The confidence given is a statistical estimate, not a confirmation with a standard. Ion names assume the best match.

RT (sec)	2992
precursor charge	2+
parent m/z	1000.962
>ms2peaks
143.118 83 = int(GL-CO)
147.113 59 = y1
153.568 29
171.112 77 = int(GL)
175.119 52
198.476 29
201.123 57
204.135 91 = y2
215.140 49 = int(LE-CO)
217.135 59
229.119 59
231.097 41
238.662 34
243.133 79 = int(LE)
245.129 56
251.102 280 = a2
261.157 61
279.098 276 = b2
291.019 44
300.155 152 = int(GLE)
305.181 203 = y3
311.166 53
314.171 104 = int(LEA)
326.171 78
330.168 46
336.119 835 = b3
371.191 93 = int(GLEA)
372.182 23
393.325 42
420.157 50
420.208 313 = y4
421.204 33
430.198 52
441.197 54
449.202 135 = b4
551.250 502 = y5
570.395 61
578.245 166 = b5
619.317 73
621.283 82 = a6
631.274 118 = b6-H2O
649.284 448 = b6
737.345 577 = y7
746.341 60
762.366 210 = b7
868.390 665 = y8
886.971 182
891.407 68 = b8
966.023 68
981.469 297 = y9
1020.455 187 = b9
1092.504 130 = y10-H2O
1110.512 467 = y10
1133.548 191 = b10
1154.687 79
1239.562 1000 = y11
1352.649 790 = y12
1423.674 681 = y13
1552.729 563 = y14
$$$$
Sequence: DYGLEALEEIMSVMDTGK (confidence 0.99)
Modifications: none | Formula: C85H137N19O32S2 | Theoretical neutral mass: 1999.9118 Da | Share of listed intensity explained: 87% | Bond coverage: 15 of 17 | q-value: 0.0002 | Observed mass: 1999.909 Da | Order not shown by the fragments: D1-Y2, S12-V13

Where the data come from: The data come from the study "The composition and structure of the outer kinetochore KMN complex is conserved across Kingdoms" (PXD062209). Sample source (organism): Arabidopsis thaliana. Recorded for this sample: material: cell suspension culture; extract: GSrhino affinity purification, on-bead digest. The digestion used trypsin. Instrument for these spectra: Q Exactive.